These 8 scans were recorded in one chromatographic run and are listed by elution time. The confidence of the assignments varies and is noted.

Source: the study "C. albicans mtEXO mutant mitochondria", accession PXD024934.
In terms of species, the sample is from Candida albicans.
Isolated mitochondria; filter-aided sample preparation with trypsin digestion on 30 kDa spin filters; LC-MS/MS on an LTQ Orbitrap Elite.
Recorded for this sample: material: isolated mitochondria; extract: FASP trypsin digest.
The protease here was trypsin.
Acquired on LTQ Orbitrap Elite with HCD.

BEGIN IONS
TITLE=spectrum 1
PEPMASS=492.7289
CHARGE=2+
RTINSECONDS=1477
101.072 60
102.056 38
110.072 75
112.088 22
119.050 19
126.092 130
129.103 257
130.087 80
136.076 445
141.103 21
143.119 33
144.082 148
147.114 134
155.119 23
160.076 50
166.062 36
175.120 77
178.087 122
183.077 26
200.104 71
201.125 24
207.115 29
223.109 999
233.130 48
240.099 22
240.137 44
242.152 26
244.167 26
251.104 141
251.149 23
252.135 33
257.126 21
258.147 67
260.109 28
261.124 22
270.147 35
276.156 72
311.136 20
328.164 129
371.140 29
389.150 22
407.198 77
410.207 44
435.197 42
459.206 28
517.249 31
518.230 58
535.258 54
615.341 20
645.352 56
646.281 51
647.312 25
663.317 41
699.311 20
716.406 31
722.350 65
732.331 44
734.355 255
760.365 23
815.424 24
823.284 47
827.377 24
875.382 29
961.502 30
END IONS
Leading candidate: SYAQQMEK (0.99)
Mass error: +5.1 ppm
Observed mass: 983.443 Da
Explained peaks:
imm Q	101.072
imm E	102.056
y1-H2O	129.103
y1-NH3	130.087
imm Y	136.076
y1	147.114
int. AQ	200.104
a2	223.109
b2	251.104
int. QQ	257.126
y2-H2O	258.147
int. QM	260.109
y2	276.156
int. AQQ	328.164
int. QME-H2O	371.140
int. QME	389.150
y3	407.198
int. AQQM	459.206
y4-H2O	517.249
y4-NH3	518.230
y4	535.258
y5	663.317
y6	734.355

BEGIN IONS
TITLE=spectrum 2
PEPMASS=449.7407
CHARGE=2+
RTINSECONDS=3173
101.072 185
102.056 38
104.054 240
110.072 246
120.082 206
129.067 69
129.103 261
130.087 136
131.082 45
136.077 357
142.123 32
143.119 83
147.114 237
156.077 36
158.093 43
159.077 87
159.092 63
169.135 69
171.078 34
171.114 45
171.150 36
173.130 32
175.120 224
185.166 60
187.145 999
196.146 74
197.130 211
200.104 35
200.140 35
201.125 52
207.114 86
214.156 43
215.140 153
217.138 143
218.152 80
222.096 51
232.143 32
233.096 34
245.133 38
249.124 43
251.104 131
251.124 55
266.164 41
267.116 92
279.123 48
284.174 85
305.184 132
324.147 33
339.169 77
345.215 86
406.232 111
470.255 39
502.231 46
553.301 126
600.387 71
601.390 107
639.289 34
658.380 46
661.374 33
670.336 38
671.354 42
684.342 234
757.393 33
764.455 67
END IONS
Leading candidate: TLMFTSAK (0.99)
Mass error: +4.3 ppm
Observed mass: 897.467 Da
Explained peaks:
imm M	104.054
imm F	120.082
y1-H2O	129.103
y1-NH3	130.087
int. SA-CO	131.082
y1	147.114
int. SA	159.077
a2	187.145
b2-H2O	197.130
y2-H2O	200.140
y2-NH3	201.125
b2	215.140
int. LM-CO	217.138
y2	218.152
int. LM	245.133
int. FT	249.124
y3	305.184
y4	406.232
y5	553.301
y6	684.342

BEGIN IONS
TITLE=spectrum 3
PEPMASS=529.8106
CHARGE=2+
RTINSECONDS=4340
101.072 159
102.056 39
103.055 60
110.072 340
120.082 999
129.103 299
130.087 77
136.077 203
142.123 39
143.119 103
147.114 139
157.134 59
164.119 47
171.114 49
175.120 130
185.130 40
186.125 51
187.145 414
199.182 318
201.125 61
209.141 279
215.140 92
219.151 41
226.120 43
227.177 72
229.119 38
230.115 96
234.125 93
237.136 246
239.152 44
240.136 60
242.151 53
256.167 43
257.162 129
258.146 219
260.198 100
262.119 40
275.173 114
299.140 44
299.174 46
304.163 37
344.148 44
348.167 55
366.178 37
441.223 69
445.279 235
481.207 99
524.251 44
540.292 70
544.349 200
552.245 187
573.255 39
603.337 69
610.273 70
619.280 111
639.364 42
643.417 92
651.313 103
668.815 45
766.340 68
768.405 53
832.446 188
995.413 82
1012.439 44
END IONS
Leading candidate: IITQLDDLK (0.90)
Mass error: +4.5 ppm
Observed mass: 1057.607 Da
Explained peaks:
imm Q	101.072
y1-H2O	129.103
y1-NH3	130.087
y1	147.114
a2	199.182
b2	227.177
y2	260.198
y5	603.337
y7	832.446

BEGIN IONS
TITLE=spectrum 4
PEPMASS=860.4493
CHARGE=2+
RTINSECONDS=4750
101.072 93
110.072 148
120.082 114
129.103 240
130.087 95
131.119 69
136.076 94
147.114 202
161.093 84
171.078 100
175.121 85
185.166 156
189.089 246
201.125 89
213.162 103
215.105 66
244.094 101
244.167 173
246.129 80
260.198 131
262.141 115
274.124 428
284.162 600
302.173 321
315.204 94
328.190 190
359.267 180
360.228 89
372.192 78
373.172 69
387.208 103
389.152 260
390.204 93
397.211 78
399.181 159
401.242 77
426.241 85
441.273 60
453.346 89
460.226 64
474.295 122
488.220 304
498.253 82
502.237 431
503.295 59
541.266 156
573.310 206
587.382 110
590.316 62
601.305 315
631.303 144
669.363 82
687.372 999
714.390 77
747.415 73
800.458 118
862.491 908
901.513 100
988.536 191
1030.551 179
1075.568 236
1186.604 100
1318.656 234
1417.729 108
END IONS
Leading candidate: FNHVLLEEPYYAPK (0.70)
Observed mass: 1718.884 Da
Explained peaks:
imm H	110.072
imm F	120.082
y1-H2O	129.103
y1-NH3	130.087
imm Y	136.076
y1	147.114
y2	244.167
y3	315.204
b3	399.181
b4	498.253

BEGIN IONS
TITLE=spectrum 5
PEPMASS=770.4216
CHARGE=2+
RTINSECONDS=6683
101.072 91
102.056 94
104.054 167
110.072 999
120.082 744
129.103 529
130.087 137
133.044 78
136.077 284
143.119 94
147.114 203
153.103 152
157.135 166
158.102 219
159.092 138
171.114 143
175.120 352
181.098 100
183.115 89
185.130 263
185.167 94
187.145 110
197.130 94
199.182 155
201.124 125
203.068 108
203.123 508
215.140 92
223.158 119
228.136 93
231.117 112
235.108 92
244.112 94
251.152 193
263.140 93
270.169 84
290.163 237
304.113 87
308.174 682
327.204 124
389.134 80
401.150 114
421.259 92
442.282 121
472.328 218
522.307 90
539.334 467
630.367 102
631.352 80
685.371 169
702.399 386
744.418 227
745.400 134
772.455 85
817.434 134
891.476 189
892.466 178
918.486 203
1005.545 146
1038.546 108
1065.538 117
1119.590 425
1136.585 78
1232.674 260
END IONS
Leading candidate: GLHLNSTVMDALIR (0.90)
Mass error: +3.1 ppm
Observed mass: 1538.829 Da
Explained peaks:
imm M	104.054
imm H	110.072
a2	143.119
b2-H2O	153.103
b2	171.114
y1	175.120
b3-H2O	290.163
b3	308.174
b4	421.259
y4	472.328
y12 2+	685.371
y9	1005.545
y10	1119.590
y11	1232.674

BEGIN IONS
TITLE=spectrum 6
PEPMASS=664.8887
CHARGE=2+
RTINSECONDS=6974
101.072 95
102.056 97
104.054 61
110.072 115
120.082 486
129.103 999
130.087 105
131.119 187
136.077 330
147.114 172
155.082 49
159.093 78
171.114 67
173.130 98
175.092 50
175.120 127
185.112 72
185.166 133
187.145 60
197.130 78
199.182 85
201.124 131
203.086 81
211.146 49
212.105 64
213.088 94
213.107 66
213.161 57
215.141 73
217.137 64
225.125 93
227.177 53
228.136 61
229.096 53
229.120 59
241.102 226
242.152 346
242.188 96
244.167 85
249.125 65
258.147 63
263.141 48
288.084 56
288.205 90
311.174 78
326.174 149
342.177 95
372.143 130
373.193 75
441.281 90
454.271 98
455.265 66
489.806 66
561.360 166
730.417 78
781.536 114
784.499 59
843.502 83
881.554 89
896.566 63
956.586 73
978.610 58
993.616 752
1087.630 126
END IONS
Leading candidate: IQMLLNNLIEK (0.99)
Mass error: +7.1 ppm
Observed mass: 1327.763 Da
Explained peaks:
imm Q	101.072
imm E	102.056
imm M	104.054
y1-H2O	129.103
y1-NH3	130.087
y1	147.114
b2-NH3	225.125
b2	242.152
y2-H2O	258.147
b3	373.193
y6	730.417
y7	843.502
y8	956.586
y9	1087.630

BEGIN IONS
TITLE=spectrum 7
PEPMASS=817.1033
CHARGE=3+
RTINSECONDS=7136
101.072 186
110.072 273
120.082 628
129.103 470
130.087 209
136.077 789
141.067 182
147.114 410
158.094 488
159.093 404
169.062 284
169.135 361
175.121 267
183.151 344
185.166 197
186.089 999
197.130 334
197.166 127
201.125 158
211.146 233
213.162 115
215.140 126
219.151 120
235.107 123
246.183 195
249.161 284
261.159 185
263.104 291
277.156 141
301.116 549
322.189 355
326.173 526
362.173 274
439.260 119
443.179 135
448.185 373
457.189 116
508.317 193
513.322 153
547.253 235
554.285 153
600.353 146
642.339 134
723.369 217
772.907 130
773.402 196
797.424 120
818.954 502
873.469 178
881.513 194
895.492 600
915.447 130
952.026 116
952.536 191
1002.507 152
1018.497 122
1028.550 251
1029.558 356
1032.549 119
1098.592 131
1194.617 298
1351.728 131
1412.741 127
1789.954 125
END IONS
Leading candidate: NADFVIPVEIDNQIHHVYVVK (0.99)
Mass error: +3.2 ppm
Observed mass: 2448.288 Da
Explained peaks:
imm Q	101.072
imm H	110.072
imm F	120.082
y1-H2O	129.103
y1-NH3	130.087
imm Y	136.077
y1	147.114
a2	158.094
b2-NH3	169.062
int. PV-CO	169.135
int. IP-CO	183.151
int. VI-CO	185.166
b2	186.089
int. PV	197.130
int. IP	211.146
int. VI	213.162
int. DF-CO	235.107
y2	246.183
int. DF	263.104
b3	301.116
int. PVE	326.173
int. DFV	362.173
int. IPVE	439.260
b4	448.185
y4	508.317
b5	547.253
int. PVEID	554.285
y13 2+	797.424
y7	881.513
y15 2+	895.492
y16 2+	952.026
y16 2+ iso1	952.536
b10	1098.592
y11	1351.728
y15	1789.954

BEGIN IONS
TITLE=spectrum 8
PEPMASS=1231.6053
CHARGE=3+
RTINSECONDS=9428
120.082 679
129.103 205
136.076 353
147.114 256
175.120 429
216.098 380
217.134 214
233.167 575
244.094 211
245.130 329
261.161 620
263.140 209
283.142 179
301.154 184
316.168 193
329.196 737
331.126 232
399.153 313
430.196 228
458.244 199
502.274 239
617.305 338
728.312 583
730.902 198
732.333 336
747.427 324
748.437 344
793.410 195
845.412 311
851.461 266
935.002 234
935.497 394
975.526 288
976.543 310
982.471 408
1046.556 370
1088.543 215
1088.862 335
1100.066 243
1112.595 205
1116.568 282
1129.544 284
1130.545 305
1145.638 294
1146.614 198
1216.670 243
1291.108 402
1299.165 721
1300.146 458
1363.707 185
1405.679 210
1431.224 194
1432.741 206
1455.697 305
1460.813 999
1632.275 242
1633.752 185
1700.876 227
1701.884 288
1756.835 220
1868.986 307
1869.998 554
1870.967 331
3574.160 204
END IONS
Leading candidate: VSNEPSGLTNLGNTC(cam)YLNSSLQTIFHIDDVNNR (0.90)
Mass error: +10.9 ppm
Observed mass: 3691.794 Da
Explained peaks:
imm F	120.082
imm Y	136.076
y1	175.120
b3-H2O	283.142
b3	301.154
int. SNE	331.126
b4	430.196
y4	502.274
y5	617.305
y6	732.333
y7	845.412
y8	982.471
y9	1129.544
y9 iso1	1130.545
y22 2+	1291.108
y29 2+	1632.275